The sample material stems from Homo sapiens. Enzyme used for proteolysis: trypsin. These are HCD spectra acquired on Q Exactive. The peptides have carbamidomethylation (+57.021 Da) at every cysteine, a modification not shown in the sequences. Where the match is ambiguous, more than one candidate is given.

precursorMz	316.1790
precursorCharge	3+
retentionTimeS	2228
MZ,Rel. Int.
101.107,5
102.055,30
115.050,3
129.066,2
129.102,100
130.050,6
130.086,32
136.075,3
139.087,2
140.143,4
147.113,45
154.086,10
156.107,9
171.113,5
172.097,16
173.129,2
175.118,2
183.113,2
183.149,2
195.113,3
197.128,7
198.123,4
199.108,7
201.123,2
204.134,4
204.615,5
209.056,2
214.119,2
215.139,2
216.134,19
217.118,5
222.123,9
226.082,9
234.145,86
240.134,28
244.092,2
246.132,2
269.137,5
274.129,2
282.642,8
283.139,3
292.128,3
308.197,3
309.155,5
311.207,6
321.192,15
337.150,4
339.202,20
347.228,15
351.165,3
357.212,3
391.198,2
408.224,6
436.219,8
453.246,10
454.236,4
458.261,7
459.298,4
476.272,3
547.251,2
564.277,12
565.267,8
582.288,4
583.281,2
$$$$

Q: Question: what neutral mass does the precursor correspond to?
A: 945.515 Da [(m/z − 1.00728) × 3].

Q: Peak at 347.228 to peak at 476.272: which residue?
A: The match is glutamate (E): gap 129.044, residue mass 129.043.

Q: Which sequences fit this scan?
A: EKVNELSK
Estimated confidence: 99%

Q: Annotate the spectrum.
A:
m/z 101.11: immonium K
m/z 102.06: a1+
m/z 129.10: y1-H2O+
m/z 130.09: y1-NH3+
m/z 147.11: y1+
m/z 173.13: int. LS-CO
m/z 183.11: int. LS-H2O
m/z 201.12: int. LS
m/z 214.12: int. VN
m/z 216.13: y2-H2O+
m/z 217.12: y2-NH3+
m/z 226.08: int. NE-H2O
m/z 234.15: y2+
m/z 240.13: b2-H2O+
m/z 244.09: int. NE
m/z 339.20: b3-H2O+
m/z 347.23: y3+
m/z 357.21: b3+
m/z 453.25: b4-H2O+
m/z 458.26: y4-H2O+
m/z 476.27: y4+
m/z 582.29: b5-H2O+

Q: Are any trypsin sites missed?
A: missed=1; after K2.

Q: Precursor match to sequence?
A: The theoretical value, m/z 316.1783, yields a relative error of +2.2 ppm.

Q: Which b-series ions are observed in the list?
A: b3.